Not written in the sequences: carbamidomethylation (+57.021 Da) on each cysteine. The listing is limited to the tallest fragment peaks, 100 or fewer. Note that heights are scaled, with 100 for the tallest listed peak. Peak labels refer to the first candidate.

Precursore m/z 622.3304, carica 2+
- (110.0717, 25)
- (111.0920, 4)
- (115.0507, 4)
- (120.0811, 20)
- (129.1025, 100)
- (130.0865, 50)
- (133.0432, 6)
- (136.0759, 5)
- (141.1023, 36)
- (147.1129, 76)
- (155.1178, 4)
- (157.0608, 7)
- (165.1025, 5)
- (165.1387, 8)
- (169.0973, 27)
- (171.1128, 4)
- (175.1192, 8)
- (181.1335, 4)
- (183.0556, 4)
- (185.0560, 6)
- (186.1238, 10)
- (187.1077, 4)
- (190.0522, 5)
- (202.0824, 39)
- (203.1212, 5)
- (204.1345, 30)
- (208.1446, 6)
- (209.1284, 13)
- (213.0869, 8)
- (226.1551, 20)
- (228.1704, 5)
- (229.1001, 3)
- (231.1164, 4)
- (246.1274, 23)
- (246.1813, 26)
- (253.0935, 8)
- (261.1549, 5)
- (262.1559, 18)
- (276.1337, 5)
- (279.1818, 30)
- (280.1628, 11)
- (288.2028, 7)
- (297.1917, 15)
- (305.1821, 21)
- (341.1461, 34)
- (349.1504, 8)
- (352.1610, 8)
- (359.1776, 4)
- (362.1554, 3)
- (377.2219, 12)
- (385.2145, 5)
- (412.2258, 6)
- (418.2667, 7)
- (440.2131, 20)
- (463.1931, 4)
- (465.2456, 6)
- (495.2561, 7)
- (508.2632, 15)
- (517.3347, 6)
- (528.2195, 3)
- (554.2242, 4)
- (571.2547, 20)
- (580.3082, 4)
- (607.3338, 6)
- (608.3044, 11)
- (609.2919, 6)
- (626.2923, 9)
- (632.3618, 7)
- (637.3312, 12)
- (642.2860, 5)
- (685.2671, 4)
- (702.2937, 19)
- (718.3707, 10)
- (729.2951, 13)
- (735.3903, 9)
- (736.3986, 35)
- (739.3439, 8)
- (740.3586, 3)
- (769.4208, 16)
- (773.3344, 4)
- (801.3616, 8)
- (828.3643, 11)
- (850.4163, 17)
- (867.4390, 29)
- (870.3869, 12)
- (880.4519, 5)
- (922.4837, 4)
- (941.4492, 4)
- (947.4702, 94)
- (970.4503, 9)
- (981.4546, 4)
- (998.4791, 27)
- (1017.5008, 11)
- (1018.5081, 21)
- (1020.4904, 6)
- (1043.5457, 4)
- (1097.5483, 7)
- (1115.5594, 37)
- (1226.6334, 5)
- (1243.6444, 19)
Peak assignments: 129.1025 [y1-H2O] | 130.0865 [y1-NH3] | 141.1023 [internal-PA-CO] | 147.1129 [y1] | 169.0973 [internal-PA] | 203.1212 [internal-VM-CO] | 208.1446 [b2-H2O] | 209.1284 [b2-NH3] | 213.0869 [internal-PD] | 226.1551 [b2] | 228.1704 [y2-H2O] | 231.1164 [internal-VM] | 246.1813 [y2] | 279.1818 [b3-H2O] | 280.1628 [b3-NH3] | 297.1917 [b3] | 341.1461 [internal-PDQ] | 359.1776 [internal-QVM] | 362.1554 [internal-VMM] | 377.2219 [y3] | 440.2131 [internal-PDQV] | 508.2632 [y4] | 571.2547 [internal-PDQVM] | 607.3338 [y5] | 608.3044 [internal-PAPDQV] | 637.3312 [b6] | 702.2937 [internal-PDQVMM] | 735.3903 [y6] | 736.3986 [b7] | 850.4163 [y7] | 867.4390 [b8] | 947.4702 [y8] | 981.4546 [b9-NH3] | 998.4791 [b9] | 1018.5081 [y9] | 1097.5483 [b10] | 1115.5594 [y10]
First choice: KPAPDQVMMVK
Reliability: firm
Modifications: none | Chemical formula: C54H94N14O15S2 | Cleavages seen: 10 of 10 | Residues whose order the peaks leave open: none

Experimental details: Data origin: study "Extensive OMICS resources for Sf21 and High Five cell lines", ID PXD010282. The study's record names Spodoptera frugiperda and Trichoplusia ni. Sample conditions: strain: Sf21; material: cells; extract: tryptic peptides, high pH reversed-phase prefractionated; method: MaxQuant Andromeda peak list, HCD FTMS. The digest was prepared with trypsin. Multiply charged fragments may be listed at their singly charged m/z, since the data were charge-deconvoluted.